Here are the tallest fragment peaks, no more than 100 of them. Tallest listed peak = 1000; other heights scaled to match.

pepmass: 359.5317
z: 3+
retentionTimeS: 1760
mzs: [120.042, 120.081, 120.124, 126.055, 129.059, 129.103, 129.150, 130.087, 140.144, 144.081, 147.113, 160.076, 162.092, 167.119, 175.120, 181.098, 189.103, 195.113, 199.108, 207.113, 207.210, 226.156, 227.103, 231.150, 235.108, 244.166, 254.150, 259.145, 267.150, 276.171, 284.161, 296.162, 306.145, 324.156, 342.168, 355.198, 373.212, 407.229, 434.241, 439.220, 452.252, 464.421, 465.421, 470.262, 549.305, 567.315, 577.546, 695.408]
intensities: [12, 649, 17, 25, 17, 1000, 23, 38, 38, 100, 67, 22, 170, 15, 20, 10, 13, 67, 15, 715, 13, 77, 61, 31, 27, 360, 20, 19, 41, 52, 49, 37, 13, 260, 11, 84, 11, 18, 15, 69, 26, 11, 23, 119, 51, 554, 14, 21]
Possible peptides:
#1 SFFKPPEPK | 99%
Modifications: none | Formula: C53H77N11O13 | Calculated mass: 1075.5702 Da | Matched intensity: 85% | Cleavages seen: 7 of 8 | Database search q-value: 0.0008 | Protein: Transcriptional coactivator YAP1 (YAP1, P46937) | Taxon: Homo sapiens | Peptide ends: one end was not made by the enzyme
Fragment annotation: 120.081 (imm. F), 129.103 (y1-18), 130.087 (y1-17), 147.113 (y1), 167.119 (PP-28 internal), 195.113 (PP internal), 199.108 (PE-28 internal), 207.113 (a2), 226.156 (y2-18), 227.103 (PE internal), 235.108 (b2), 244.166 (y2), 276.171 (FK internal), 284.161 (y5^2), 306.145 (PPE-18 internal), 324.156 (PPE internal), 355.198 (y3-18), 373.212 (y3), 452.252 (y4-18), 470.262 (y4), 549.305 (y5-18), 567.315 (y5), 695.408 (y6)

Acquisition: The sample comes from Homo sapiens. Conditions of this sample: strain: HEK293T; material: cells; genotype: Flag-YAP with HA-TAK1 overexpression; extract: anti-Flag immunoprecipitate (YAP). Peptides were produced with trypsin as the protease. Setup: LTQ Orbitrap Elite, HCD.